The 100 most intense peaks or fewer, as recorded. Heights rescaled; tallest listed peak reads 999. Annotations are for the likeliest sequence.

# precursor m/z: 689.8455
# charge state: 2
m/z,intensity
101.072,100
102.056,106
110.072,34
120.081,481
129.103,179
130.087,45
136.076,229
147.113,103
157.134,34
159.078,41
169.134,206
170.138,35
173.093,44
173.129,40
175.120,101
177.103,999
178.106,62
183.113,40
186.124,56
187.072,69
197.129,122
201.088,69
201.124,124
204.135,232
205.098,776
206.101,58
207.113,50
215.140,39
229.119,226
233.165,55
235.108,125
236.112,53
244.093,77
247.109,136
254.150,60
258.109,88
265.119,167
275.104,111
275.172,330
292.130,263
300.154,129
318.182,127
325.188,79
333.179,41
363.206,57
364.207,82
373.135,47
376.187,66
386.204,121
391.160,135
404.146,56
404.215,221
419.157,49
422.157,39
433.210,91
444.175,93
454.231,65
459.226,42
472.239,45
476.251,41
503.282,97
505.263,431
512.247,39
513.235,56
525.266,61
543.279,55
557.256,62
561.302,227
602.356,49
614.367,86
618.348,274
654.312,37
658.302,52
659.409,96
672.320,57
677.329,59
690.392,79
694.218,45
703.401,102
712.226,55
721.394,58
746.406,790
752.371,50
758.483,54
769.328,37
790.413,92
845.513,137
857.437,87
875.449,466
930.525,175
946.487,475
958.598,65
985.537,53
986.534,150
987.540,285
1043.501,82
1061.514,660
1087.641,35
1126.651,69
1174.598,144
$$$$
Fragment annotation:
| m/z | ion |
|---|---|
| 147.113 | y_1 +K |
| 204.135 | y_2 +G |
| 275.172 | y_3 +A |
| 404.215 | y_4 +E |
| 505.263 | y_5 +T |
| 618.348 | y_6 +L |
| 746.406 | y_8 +GA |
| 875.449 | y_9 +E |
| 946.487 | y_10 +A |
| 1061.514 | y_11 +D |
| 1174.598 | y_12 +L |
| 205.098 | b_2 +GF |
| 318.182 | b_3 +L |
| 433.210 | b_4 +D |
| 129.103 | y_1-H2O |
| 130.087 | y_1-NH3 |
| 186.124 | y_2-H2O |
| 386.204 | y_4-H2O |
| 857.437 | y_9-H2O |
| 1043.501 | y_11-H2O |
| 177.103 | a_2 |
| 159.078 | internal DA-CO |
| 173.093 | internal AE-CO |
| 187.072 | internal DA |
| 197.129 | internal LT-H2O |
| 201.088 | internal AE |
| 201.124 | internal LD-CO |
| 215.140 | internal LT |
| 229.119 | internal LD |
| 258.109 | internal AEG |
| 300.154 | internal LDA |
| 373.135 | internal DAEG |
| 376.187 | internal FLD |
| 102.056 | immonium E |
| 120.081 | immonium F |
| 178.106 | a_2+i |
| 206.101 | b_2+i |
Best hit: GFLDAEGALTEAGK (secure)
Formula: C60H95N15O22 | Theoretical neutral mass: 1377.6776 Da | Precursor mass error: -0.8 ppm | Cleavages seen: 11 of 13 | Protein: SalK (SRIMR7_05920, A0ABY3YUM4) | Species: Streptomyces rimosus

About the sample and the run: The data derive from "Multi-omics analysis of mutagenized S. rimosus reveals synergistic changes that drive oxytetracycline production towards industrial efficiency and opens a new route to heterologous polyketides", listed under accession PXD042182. The sample was taken from Streptomyces rimosus subsp. rimosus. Experimental condition: material: cells. Proteins were cut into peptides with trypsin. Instrument for these spectra: Q Exactive HF. Fragments with a clear isotope pattern were recalculated as singly charged ions.